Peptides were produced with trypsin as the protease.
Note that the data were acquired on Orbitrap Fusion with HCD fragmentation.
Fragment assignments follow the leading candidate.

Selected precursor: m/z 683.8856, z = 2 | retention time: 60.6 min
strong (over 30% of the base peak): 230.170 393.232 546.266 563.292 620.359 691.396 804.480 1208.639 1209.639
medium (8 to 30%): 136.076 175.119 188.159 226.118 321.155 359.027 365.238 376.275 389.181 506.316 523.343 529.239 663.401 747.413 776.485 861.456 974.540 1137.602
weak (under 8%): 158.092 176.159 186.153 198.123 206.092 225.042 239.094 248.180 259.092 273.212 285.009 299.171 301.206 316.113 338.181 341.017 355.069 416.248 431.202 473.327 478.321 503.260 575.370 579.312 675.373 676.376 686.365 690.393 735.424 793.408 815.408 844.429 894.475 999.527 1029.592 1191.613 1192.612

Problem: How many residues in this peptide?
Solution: Residue count: 9.

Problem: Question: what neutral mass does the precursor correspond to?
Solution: The m/z less the proton mass (1.00728), all multiplied by 2, is 1365.757 Da.

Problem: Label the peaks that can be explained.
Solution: 175.119 -> y1 +R, 338.181 -> y2 +Y, 563.292 -> y4 +PQ, 676.376 -> y5 +I, 747.413 -> y6 +A, 861.456 -> y7 +N, 974.540 -> y8 +L, 393.232 -> b1 +(+229.16)-Y, 506.316 -> b2 +L, 620.359 -> b3 +N, 691.396 -> b4 +A, 804.480 -> b5 +I, 1029.592 -> b7 +PQ, 158.092 -> y1-NH3, 321.155 -> y2-NH3, 546.266 -> y4-NH3, 844.429 -> y7-NH3, 365.238 -> a1, 478.321 -> a2, 663.401 -> a4, 776.485 -> a5, 675.373 -> precursor-NH3 2+, 198.123 -> internal-PQ-CO, 226.118 -> internal-PQ, 299.171 -> internal-LNA, 389.181 -> internal-PQY, 136.076 -> imm Y, 230.170 -> tag ion

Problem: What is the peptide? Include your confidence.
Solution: {"(+229.16)-YLNAIPQYR": "99%"}